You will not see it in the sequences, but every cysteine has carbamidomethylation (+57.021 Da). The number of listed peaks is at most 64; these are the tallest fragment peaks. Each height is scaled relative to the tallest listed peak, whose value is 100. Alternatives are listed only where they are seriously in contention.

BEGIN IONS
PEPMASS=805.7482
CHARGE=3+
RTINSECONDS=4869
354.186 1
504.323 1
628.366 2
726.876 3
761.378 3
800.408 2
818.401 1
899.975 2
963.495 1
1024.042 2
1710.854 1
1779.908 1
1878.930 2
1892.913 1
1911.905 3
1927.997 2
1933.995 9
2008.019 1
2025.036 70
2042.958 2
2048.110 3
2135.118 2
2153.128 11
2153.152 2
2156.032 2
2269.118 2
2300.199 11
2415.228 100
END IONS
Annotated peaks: 504.323 = y4, 726.876 = b13++, 899.975 = y16++, 963.495 = y8, 1911.905 = b17, 1927.997 = y17, 2008.019 = y18-NH3, 2025.036 = y18, 2042.958 = b18, 2135.118 = y19-H2O, 2153.152 = y19, 2156.032 = b19, 2269.118 = b20, 2300.199 = y20, 2415.228 = precursor
Suggested sequence: DFKPETGVRPLPDWASDMLLK
Posterior probability: 0.99
Modified residues: none
Monoisotopic mass: 2414.2304 Da
Mass error: -3.2 ppm

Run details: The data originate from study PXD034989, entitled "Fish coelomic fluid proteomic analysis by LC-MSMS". Digestion of the proteins employed trypsin. What were the spectra measured on? timsTOF Pro.